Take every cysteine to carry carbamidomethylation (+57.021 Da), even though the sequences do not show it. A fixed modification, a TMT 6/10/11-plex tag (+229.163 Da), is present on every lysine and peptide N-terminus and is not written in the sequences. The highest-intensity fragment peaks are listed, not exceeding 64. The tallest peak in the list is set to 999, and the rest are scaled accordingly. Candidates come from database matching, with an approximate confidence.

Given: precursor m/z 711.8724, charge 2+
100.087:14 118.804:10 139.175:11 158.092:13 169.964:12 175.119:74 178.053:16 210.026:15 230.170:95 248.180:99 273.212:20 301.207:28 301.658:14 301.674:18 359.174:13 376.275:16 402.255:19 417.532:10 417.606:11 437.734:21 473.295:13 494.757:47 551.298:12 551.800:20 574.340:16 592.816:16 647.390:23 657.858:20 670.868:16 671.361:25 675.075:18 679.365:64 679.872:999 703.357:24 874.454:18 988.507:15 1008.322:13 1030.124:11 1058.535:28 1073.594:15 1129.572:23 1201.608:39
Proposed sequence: ATATYHNIM(ox)R
Chance of being right: 0.99
Alternatives: none
Mods: oxidation on M9; Calculated monoisotopic mass: 1421.7288 Da; Share of listed intensity explained: 72%; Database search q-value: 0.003; Protein: Flavin reductase family protein (DQK91_03870, A0A6P1ZL31); Protein's organism: Oceanidesulfovibrio marinus; Order not shown by the fragments: Y5-H6
Ions assigned:
100.087:14[none] 118.804:10[none] 139.175:11[none] 158.092:13[y1-NH3] 169.964:12[none] 175.119:74[y1] 178.053:16[none] 210.026:15[none] 230.170:95[intact tag] 248.180:99[none] 273.212:20[a1] 301.207:28[b1] 301.658:14[none] 301.674:18[none] 359.174:13[none] 376.275:16[none] 402.255:19[b2] 417.532:10[none] 417.606:11[none] 437.734:21[b6^2+] 473.295:13[b3] 494.757:47[b7^2+] 551.298:12[b8^2+] 551.800:20[none] 574.340:16[b4] 592.816:16[none] 647.390:23[none] 657.858:20[none] 670.868:16[none] 671.361:25[none] 675.075:18[none] 679.365:64[none] 679.872:999[parent-CH4SO^2+] 703.357:24[parent-NH3^2+] 874.454:18[b6] 988.507:15[b7] 1008.322:13[none] 1030.124:11[none] 1058.535:28[y9-CH4SO] 1073.594:15[none] 1129.572:23[none] 1201.608:39[none]

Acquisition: Organism: Oceanidesulfovibrio marinus. Experimental condition: run type: fraction series; strain: CS1; material: cells. Protease for the digest: trypsin. Fragmentation: HCD; instrument: Q Exactive Plus.